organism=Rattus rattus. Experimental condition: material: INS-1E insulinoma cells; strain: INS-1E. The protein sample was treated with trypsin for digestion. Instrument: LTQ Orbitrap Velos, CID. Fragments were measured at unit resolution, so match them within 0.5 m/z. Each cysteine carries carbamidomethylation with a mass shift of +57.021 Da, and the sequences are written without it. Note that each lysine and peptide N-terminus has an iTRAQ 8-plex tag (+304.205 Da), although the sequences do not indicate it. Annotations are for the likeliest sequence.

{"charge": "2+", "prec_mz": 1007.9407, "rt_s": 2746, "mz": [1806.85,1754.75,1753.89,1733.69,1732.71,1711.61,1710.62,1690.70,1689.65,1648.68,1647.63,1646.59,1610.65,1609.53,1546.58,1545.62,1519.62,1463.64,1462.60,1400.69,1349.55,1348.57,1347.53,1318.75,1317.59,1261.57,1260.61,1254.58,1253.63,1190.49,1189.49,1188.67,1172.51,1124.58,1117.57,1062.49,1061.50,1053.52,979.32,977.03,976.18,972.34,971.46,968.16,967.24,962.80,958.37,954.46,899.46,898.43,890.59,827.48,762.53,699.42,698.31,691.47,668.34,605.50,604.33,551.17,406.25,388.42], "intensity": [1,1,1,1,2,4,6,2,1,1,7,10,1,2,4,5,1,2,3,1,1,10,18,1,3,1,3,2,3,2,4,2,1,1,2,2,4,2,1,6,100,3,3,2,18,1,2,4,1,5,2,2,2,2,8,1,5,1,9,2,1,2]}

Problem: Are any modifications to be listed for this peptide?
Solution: Yes, it bears oxidation on M2.

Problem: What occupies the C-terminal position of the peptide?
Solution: Arginine, R.

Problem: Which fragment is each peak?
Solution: 551.17: y4, 668.34: b3, 698.31: y5, 699.42: y5 M+1, 827.48: y6, 898.43: y7, 899.46: y7 M+1, 954.46: b6, 1061.50: y8, 1062.49: y8 M+1, 1117.57: b7, 1189.49: y9, 1190.49: y9 M+1, 1260.61: y10, 1261.57: y10 M+1, 1317.59: b9, 1318.75: b9 M+1, 1347.53: y11, 1348.57: y11 M+1, 1462.60: y12, 1463.64: y12 M+1, 1609.53: y13, 1610.65: y13 M+1

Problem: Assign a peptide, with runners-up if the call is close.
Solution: TM(+15.99)DSAQYAEFCESR
How sure: high, 99%